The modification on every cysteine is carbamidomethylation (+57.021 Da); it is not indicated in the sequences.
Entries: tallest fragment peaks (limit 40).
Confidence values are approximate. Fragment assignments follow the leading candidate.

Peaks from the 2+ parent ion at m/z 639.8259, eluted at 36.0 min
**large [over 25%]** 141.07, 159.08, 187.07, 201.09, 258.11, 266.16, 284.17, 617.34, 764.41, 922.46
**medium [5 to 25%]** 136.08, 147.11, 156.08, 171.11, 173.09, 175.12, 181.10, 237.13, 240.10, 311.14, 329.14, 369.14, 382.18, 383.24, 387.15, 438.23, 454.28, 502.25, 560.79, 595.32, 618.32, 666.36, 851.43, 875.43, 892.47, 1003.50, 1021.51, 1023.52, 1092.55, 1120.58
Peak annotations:
159.08  b2
141.07  b2-H2O
922.46  y9
1023.52  y10
851.43  y8
560.79  y11++
136.08  immonium Y
666.36  y6
595.32  y5
1120.58  y11
175.12  y1
Putative IDs:
1. ASPTAGQAGLSYR (0.99)
Modified residues: none; Molecular formula: C54H87N17O19; Share of listed intensity explained: 25%; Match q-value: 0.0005; Protein's organism: Cupriavidus metallidurans; Observed mass: 1277.637 Da; Cleavage: one end was not made by the enzyme; Order not fixed by the main ion series: A1-S2, G6-Q7, G9-Y12

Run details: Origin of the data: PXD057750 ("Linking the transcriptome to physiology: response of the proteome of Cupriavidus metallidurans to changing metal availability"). Taxonomy: Cupriavidus metallidurans CH34. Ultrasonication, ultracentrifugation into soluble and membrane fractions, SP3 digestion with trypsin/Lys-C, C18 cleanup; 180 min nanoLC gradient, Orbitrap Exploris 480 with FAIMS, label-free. Conditions of this sample: medium: Tris-buffered mineral salt medium with sodium gluconate. Digested with trypsin. Spectra were acquired by HCD fragmentation; the instrument was Orbitrap Exploris 480.